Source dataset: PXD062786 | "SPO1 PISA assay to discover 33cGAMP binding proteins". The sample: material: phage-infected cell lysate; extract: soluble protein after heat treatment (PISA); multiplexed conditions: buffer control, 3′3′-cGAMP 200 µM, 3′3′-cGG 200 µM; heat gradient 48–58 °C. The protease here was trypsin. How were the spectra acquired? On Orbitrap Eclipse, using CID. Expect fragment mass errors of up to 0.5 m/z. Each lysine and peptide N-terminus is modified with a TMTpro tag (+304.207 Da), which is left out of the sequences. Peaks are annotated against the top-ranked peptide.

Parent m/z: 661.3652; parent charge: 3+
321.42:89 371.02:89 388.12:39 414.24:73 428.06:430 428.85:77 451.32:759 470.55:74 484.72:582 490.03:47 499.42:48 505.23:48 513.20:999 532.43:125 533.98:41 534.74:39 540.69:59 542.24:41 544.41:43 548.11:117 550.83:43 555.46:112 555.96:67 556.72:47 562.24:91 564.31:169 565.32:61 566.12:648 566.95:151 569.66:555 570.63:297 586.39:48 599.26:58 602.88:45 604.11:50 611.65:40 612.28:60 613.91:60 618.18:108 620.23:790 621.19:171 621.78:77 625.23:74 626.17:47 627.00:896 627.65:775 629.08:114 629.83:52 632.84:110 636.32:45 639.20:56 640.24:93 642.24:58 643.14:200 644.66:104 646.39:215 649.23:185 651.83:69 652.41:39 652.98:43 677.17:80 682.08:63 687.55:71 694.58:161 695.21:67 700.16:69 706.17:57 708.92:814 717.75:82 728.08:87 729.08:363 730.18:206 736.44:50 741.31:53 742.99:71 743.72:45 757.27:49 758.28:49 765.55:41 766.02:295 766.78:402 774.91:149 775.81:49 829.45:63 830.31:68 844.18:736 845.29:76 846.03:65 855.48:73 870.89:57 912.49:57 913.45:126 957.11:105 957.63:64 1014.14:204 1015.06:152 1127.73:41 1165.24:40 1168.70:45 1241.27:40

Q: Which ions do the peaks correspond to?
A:
451.32,y1 +K
566.12,y2 +D
729.08,y3 +Y
844.18,y4 +D
957.11,y5 +I
1014.14,y6 +G
564.31,y7++ +L
706.17,y10++ +AVN
774.91,y11++ +H
642.24,b3 +EHA
321.42,b3++
741.31,b4 +V
371.02,b4++
428.06,b5++ +N
484.72,b6++ +L
513.20,b7++ +G
569.66,b8++ +I
627.00,b9++ +D
708.92,b10++ +Y
766.78,b11++ +D
548.11,y2-H2O
618.18,b9-H2O++
566.95,y2 M+1
730.18,y3 M+1
845.29,y4 M+1
1015.06,y6 M+1

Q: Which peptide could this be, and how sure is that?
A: EHAVNLGIDYDK - 0.99

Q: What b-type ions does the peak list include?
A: b3, b4, b5, b6, b7, b8, b9, b10 and b11.

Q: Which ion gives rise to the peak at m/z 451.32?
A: The peak at m/z 451.32 is the ion y1, which here means the last residue (K), charge 1+.

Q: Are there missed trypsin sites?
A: None.